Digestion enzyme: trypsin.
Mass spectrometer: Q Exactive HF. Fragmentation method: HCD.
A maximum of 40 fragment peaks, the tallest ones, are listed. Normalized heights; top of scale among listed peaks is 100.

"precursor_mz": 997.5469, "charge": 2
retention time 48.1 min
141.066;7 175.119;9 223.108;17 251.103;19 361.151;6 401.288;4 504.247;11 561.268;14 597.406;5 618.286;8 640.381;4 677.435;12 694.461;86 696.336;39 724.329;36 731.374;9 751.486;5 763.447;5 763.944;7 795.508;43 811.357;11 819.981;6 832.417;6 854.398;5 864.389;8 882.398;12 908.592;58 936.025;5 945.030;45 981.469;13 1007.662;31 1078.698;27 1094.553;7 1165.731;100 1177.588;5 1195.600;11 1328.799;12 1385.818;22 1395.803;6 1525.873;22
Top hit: SYIGM(cam)GYSAVLTPPVILR
Est. probability: 70%
Alternatives: anything else - 30%
Peak assignments:
141.066;7 [unassigned] 175.119;9 [y1] 223.108;17 [a2] 251.103;19 [b2] 361.151;6 [unassigned] 401.288;4 [y3] 504.247;11 [unassigned] 561.268;14 [unassigned] 597.406;5 [y5] 618.286;8 [unassigned] 640.381;4 [unassigned] 677.435;12 [y6-NH3] 694.461;86 [y6] 696.336;39 [unassigned] 724.329;36 [unassigned] 731.374;9 [unassigned] 751.486;5 [unassigned] 763.447;5 [unassigned] 763.944;7 [unassigned] 795.508;43 [y7] 811.357;11 [unassigned] 819.981;6 [unassigned] 832.417;6 [unassigned] 854.398;5 [unassigned] 864.389;8 [unassigned] 882.398;12 [unassigned] 908.592;58 [y8] 936.025;5 [unassigned] 945.030;45 [y17-H2O^2] 981.469;13 [unassigned] 1007.662;31 [y9] 1078.698;27 [y10] 1094.553;7 [unassigned] 1165.731;100 [y11] 1177.588;5 [unassigned] 1195.600;11 [unassigned] 1328.799;12 [y12] 1385.818;22 [y13] 1395.803;6 [unassigned] 1525.873;22 [unassigned]